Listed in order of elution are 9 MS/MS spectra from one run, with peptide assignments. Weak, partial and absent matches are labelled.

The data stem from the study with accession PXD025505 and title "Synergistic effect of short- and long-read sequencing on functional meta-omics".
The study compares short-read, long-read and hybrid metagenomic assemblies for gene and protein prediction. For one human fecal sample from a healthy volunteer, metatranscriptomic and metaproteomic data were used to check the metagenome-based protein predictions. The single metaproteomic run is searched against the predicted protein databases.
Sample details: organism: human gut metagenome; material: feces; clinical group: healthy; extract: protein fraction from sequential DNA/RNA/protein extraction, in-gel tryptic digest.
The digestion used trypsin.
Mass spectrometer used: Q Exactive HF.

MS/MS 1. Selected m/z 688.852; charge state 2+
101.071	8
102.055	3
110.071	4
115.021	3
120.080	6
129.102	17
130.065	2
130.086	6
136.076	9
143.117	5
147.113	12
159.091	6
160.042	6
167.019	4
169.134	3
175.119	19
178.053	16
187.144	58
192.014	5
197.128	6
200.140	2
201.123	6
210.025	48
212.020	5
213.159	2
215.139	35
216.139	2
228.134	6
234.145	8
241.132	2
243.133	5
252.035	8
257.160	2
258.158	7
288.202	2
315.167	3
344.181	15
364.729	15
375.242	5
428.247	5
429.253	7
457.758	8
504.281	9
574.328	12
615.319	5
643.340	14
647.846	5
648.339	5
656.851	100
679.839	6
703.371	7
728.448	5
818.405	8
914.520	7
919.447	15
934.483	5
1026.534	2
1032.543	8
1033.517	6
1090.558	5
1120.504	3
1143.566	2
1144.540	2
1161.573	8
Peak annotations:
y1 +K	147.11
y2 +S	234.15
y5 +GNV	504.28
y7 +AQ	703.37
y8 +D	818.41
y9 +T	919.45
y11 +EL	1161.57
b2 +TL	215.14
b3 +E	344.18
y1-H2O	129.10
y1-NH3	130.09
y11-H2O	1143.57
y11-NH3	1144.54
b2-H2O	197.13
a2	187.14
precursor-NH3 2+	679.84
Imm-Q	101.07
Imm-E	102.06
Top candidate: TLELTDAQGNVSK via the M+1 peak
Certainty: 0.90
Explained intensity: 35%
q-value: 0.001

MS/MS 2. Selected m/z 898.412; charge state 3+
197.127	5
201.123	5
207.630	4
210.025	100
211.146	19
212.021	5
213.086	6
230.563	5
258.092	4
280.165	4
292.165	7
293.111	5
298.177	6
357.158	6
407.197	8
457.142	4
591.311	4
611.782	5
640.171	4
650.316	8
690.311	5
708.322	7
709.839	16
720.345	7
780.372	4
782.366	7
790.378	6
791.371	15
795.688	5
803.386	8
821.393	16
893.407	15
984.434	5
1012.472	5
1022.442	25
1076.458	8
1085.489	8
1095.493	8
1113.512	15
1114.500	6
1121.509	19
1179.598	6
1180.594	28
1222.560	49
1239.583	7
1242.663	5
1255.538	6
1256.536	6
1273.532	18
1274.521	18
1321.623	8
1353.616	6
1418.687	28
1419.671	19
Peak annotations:
y3 +MEK	407.20
y5 +KD	650.32
y7 +NE	893.41
y8 +E	1022.44
y9 +V	1121.51
y10 +T	1222.56
y10 2+	611.78
y11 +V	1321.62
y12 +P	1418.69
y12 2+	709.84
b6	708.32
b7 +L	821.39
b9 +YE	1113.51
b10 +C(+57.02)	1273.53
b18 2+	1085.49
b2-H2O	213.09
b6-H2O	690.31
b7-H2O	803.39
b9-H2O	1095.49
b10-H2O	1255.54
b10-NH3	1256.54
b17-H2O 2+	1012.47
PV internal	197.13
VT internal	201.12
C(+57.02)P internal	258.09
PVT-H2O internal	280.17
YK internal	292.17
YE internal	293.11
PVT internal	298.18
C(+57.02)PV internal	357.16
Top candidate: ETYKGELYEC(+57.02)PVTVENEKDMEK via the M+2 peak
Certainty: 0.99
Explained intensity: 53%
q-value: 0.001

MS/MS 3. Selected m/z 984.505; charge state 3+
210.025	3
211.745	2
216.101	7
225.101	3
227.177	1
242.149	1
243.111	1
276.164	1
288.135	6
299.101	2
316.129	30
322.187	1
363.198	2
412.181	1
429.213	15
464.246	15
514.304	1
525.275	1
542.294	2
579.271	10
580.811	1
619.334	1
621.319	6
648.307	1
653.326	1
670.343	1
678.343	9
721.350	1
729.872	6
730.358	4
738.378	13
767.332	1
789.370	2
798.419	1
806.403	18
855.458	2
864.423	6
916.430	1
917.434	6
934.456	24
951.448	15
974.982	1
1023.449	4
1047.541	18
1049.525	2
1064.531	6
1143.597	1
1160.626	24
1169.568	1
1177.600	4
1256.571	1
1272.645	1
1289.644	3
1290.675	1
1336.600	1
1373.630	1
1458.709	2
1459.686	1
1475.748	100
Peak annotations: nothing assigned
Top candidate: no confident match

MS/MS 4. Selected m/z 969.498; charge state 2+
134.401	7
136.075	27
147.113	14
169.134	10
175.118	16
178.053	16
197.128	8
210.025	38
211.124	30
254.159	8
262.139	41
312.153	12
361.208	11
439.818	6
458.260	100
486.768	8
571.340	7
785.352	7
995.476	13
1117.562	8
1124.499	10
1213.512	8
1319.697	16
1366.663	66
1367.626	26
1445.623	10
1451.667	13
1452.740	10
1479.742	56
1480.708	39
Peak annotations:
y1 +K	147.11
y2 +D	262.14
y3 +V	361.21
y4 +P	458.26
y5 +I	571.34
b2 +RP	254.16
b9	995.48
b12 +ELE	1366.66
b13 +I	1479.74
PV-CO internal	169.13
PV internal	197.13
PVD internal	312.15
Top candidate: RPSPEELADELEIPVDK via the M+1 peak
Certainty: 0.90
Explained intensity: 54%
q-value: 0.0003

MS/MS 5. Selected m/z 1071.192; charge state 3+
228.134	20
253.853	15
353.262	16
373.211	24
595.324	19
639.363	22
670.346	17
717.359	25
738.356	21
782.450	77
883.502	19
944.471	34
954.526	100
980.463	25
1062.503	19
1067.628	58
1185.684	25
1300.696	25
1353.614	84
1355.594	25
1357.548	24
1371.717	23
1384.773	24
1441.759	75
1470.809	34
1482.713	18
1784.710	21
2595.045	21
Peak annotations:
y7	782.45
y8 +T	883.50
y9 +A	954.53
y10 +I	1067.63
y13 +PGY	1384.77
y14 +G	1441.76
b2 +NI	228.13
Top candidate: NIASEYGAYNIQC(+57.02)N(+0.98)GIGPGYIATPQTAPLR via the M+1 peak
Certainty: 0.45
Not ruled out: NIASEYGAYN(+0.98)IQC(+57.02)NGIGPGYIATPQTAPLR via the M+1 peak (0.10)

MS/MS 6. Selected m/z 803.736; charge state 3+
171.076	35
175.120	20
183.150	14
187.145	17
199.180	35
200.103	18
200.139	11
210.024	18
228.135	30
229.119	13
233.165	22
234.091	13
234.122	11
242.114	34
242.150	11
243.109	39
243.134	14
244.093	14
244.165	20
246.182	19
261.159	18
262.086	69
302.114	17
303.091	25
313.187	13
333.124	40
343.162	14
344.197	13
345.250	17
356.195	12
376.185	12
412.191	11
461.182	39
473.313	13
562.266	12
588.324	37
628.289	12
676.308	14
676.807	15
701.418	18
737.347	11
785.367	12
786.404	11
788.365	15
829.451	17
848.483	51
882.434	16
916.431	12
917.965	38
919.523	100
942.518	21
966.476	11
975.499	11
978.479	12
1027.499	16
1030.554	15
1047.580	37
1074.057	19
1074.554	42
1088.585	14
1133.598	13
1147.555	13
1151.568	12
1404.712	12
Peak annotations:
y2 +VK	246.18
y3 +V	345.25
y4 +Q	473.31
y5 +D	588.32
y6 +I	701.42
y7 +F	848.48
y8 +A	919.52
y9 +Q	1047.58
y12 +DEL	1404.71
y16 2+	917.97
y19 2+ +AQL	1074.06
b2 +TC(+57.02)	262.09
b3 +A	333.12
b4 +Q	461.18
y9-NH3	1030.55
a2	234.09
AQL internal	313.19
DQV internal	343.16
FID internal	376.19
y19 2+ iso1	1074.55
Top candidate: TC(+57.02)AQLAAC(+57.02)KDELQAFIDQVVK via the M+1 peak
Certainty: 0.98
Explained intensity: 45%
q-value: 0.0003

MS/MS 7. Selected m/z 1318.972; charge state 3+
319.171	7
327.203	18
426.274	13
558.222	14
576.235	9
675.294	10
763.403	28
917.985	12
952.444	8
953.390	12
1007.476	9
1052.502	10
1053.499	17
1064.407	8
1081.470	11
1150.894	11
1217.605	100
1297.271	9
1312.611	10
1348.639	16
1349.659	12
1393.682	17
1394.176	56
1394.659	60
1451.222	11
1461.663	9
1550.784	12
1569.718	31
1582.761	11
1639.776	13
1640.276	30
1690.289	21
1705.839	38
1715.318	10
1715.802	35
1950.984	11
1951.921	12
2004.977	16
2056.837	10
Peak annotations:
y3 +SGR	319.17
y7	763.40
y9 +ED	1007.48
y11 +PI	1217.61
y12 +M	1348.64
y15 +PFL	1705.84
y24 2+	1393.68
y28 2+	1639.78
b5	576.24
b6 +V	675.29
y30-H2O 2+	1715.80
b5-H2O	558.22
precursor-NH3 3+	1312.61
y24 2+ iso1	1394.18
y28 2+ iso1	1640.28
Top candidate: ELM(+15.99)DAVDTYIPNPDREEDKPFLMPIEDVMTISGR via the M+2 peak
Certainty: 0.75
Not ruled out: ELM(+15.99)DAVDTYIPN(+0.98)PDREEDKPFLMPIEDVMTISGR via the M+1 peak (0.15)

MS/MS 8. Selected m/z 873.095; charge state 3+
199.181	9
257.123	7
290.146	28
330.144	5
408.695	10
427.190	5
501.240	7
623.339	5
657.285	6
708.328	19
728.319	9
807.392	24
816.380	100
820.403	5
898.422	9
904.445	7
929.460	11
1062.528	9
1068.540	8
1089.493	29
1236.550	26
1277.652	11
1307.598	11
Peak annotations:
y2 +DR	290.15
y8	816.38
y8 2+	408.70
y9 +I	929.46
y10 +C(+57.02)	1089.49
y11 +F	1236.55
y12 +A	1307.60
b3 +NAA	257.12
b7	657.29
b8 +A	728.32
b10 +IG	898.42
b12 +IG	1068.54
Top candidate: NAAEAAEAIGIGLQAFC(+57.02)IPGSVADDR via the M+1 peak
Certainty: 0.85
Explained intensity: 71%
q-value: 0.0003

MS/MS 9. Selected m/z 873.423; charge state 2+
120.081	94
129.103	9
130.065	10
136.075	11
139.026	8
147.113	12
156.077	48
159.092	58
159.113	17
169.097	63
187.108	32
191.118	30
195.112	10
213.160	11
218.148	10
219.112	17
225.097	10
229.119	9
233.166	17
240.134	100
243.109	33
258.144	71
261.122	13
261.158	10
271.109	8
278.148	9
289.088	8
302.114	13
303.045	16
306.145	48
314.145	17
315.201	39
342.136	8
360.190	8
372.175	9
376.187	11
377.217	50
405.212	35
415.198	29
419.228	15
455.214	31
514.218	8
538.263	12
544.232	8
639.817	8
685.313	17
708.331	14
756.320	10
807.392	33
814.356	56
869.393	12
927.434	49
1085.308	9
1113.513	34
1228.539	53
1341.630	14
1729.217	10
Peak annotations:
y1 +H	156.08
y2 +S	243.11
y3 +A	314.15
y6 +ET(+27.99)I	685.31
y7 +E	814.36
y8 +I	927.43
y9 +W	1113.51
y10 +D	1228.54
y11 +I	1341.63
b2 +VS	187.11
b3 +A	258.14
b4 +F	405.21
y2-H2O	225.10
y5-H2O	538.26
y8-H2O 2+	455.21
b2-H2O	169.10
b3-H2O	240.13
a2	159.11
a4	377.22
AF-CO internal	191.12
AF internal	219.11
ID internal	229.12
FI-CO internal	233.17
FI internal	261.16
DW internal	302.11
SAF internal	306.15
IEE internal	372.18
FID internal	376.19
IDW internal	415.20
SAFI internal	419.23
Imm-F	120.08
Imm-W	159.09
Top candidate: VSAFIDWIEET(+27.99)IASH
Certainty: 0.75